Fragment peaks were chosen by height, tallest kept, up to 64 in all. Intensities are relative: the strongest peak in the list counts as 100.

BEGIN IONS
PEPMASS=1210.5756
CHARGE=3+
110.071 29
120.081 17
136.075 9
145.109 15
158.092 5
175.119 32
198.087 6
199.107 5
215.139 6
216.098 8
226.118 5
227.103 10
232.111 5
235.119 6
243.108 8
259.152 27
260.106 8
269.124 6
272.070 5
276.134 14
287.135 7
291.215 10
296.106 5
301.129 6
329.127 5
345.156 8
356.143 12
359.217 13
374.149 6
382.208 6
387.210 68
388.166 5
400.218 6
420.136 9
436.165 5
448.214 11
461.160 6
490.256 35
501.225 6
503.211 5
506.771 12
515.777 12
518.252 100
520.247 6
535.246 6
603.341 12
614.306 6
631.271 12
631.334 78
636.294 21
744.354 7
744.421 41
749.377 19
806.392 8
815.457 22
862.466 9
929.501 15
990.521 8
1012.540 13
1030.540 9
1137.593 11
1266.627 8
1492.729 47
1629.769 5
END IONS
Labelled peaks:
imm. H: 110.07
imm. F: 120.08
imm. Y: 136.08
whole tag: 145.11
y1-NH3: 158.09
y1: 175.12
int. PE-CO: 199.11
int. TL: 215.14
y4-NH3++: 216.10
int. PE: 227.10
int. QM-CO: 232.11
int. HP: 235.12
b1: 259.15
int. QM: 260.11
int. ANT-H2O: 269.12
int. FQ: 276.13
int. ANT: 287.14
int. YH: 301.13
int. PEE: 356.14
a2: 359.22
b2: 387.21
int. QC[Carbamidomethyl]V: 388.17
int. LANT: 400.22
int. C[Carbamidomethyl]VC[Carbamidomethyl]: 420.14
int. FQC[Carbamidomethyl]: 436.17
y4: 448.21
int. C[Carbamidomethyl]YH: 461.16
a3: 490.26
b3-NH3: 501.23
int. PEEF: 503.21
b3: 518.25
y5: 535.25
a4: 603.34
b4-NH3: 614.31
int. PEEFQ: 631.27
b4: 631.33
y6: 636.29
int. PEEFQI: 744.35
b5: 744.42
y7: 749.38
y14-H2O++: 806.39
b6: 815.46
y8: 862.47
b7: 929.50
y9: 990.52
b8-H2O: 1012.54
b8: 1030.54
y10: 1137.59
y11: 1266.63
y13: 1492.73
Candidate sequences:
#1 [iTRAQ4plex]-NQMILANTLFQC[Carbamidomethyl]VC[Carbamidomethyl]YHPEEFQIITSGTDR [99%]
Molecular formula: C155[13C]3H245N42[15N]O49S3
Theoretical neutral mass: 3628.7234 Da
Error: -5.1 ppm
Share of listed intensity explained: 89%
Backbone bonds with an ion: 18 of 28
From protein: Cilia- and flagella-associated protein 52 (Cfap52, Q5F201)
Residues: 496-524
Stretches of unproven order: L9-H16, P17-E18, G26-D28

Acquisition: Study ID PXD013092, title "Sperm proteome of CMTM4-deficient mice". Taxonomy: Mus musculus. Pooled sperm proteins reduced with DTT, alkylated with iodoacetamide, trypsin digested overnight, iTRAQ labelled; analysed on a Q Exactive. Recorded for this sample: material: sperm; itraq mix: Cmtm4 knockout and wild type. Proteins were digested with trypsin. Mass spectrometer: Q Exactive.